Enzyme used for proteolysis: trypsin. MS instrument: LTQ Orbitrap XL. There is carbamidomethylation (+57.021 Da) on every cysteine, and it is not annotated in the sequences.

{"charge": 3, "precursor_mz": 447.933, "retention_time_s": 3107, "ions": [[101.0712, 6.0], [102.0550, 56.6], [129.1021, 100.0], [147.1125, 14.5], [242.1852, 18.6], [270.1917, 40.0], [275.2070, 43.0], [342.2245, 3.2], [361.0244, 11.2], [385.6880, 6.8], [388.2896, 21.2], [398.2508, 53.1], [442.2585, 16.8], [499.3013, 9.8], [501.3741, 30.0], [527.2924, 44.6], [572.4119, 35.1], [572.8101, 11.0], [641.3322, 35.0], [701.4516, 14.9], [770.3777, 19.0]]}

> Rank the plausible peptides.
{"RLQENEALLKK": "99%"}

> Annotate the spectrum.
129.10: y1-H2O; 102.06: Imm-E; 398.25: b3; 527.29: b4; 275.21: y2; 270.19: b2; 572.41: y5; 641.33: b5; 501.37: y4; 388.29: y3; 770.38: b6; 242.19: LK internal; 442.26: p-NH3+++; 701.45: y6; 147.11: y1; 499.30: a4; 385.69: b6++; 101.07: Imm-Q; 342.22: y6-H2O++

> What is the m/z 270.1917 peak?
The ion at m/z 270.1917 is b2, corresponding to the first 2 residues (RL), charge 1+.